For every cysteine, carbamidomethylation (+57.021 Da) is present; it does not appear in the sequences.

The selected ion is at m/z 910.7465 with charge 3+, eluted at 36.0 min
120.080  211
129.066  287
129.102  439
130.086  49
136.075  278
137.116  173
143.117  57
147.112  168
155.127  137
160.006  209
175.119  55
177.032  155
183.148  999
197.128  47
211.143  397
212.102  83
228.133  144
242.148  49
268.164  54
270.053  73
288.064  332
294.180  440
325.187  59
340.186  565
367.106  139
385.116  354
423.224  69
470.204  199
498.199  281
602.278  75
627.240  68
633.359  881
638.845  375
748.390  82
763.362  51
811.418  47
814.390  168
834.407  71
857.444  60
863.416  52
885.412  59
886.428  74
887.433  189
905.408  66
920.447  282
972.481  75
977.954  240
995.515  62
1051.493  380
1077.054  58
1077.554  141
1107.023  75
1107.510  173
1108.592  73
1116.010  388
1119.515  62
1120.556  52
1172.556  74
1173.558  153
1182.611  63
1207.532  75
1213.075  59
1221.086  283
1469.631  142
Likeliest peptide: CQ(deam)PIEFDATGNRDYAKDDPLEFK
Confidence: 80%
Lower-ranked matches: CQPIEFDATGNRDYAKDDPLEFK as its M+1 isotope, 15%
A deamidated peptide is hard to tell from a heavier isotope of the unmodified one.
Protein's organism: Homo sapiens
Peaks accounted for under the best match: 633.359 is y5 | 340.186 is internal Q(deam)PI | 294.180 is y2 | 129.102 is y1-H2O | 1116.010 is y19^2 | 1051.493 is y18^2 | 1221.086 is y21^2 | 920.447 is y16^2 | 136.075 is imm Y | 977.954 is y17^2 | 120.080 is imm F | 1107.510 is y19-NH3^2 | 147.112 is y1 | 814.390 is y21^3 | 748.390 is y6 | 602.278 is internal PIEFD | 1107.023 is y19-H2O^2 | 1172.556 is y20^2 | 834.407 is y14^2 | 423.224 is y3 | 863.416 is y7 | 130.086 is y1-NH3

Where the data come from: The sample was prepared from Homo sapiens. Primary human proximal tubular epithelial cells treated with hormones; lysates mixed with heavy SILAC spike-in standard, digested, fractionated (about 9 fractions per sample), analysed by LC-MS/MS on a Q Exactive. Sample details: material: primary proximal tubular epithelial cells; method: SILAC spike-in (heavy reference), Q Exactive. Peptide fragmentation: HCD.